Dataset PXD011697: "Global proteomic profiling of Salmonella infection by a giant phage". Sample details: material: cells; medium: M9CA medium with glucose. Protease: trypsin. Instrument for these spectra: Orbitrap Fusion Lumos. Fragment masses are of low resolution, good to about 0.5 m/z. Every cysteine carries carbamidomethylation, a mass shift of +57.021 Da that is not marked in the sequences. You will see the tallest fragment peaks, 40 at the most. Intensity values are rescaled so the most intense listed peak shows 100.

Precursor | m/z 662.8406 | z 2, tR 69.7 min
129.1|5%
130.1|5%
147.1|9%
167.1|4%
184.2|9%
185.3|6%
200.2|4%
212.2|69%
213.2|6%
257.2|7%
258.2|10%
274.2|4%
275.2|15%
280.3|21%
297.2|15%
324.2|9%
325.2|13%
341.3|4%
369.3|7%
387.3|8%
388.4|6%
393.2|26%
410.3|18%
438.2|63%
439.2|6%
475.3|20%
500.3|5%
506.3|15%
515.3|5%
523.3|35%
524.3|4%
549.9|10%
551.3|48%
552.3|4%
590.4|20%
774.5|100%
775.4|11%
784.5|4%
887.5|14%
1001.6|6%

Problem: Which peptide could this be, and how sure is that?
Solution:
* (-17.03)-QDPNIIADSLQK, probability 99%

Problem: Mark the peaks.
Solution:
ion	m/z
y7	774.5
b4	438.2
b5	551.3
a5	523.3
y4	475.3
y5	590.4
a4	410.3
y2	275.2
y8	887.5
y7 13C	775.4
y2-NH3	258.2
y10 2+	549.9
y1	147.1
b3	324.2
y2-H2O	257.2
y9	1001.6
b4 13C	439.2
y1-NH3	130.1
y1-H2O	129.1
b5 13C	552.3

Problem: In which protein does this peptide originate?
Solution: Uncharacterized protein (SPN3US_0039, G5DED2), residues 193 to 204.

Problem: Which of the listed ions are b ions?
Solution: b3, b4 and b5.

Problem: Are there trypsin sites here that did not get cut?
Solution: No.

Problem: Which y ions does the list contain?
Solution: y1, y2, y4, y5, y7, y8, y9 and y10.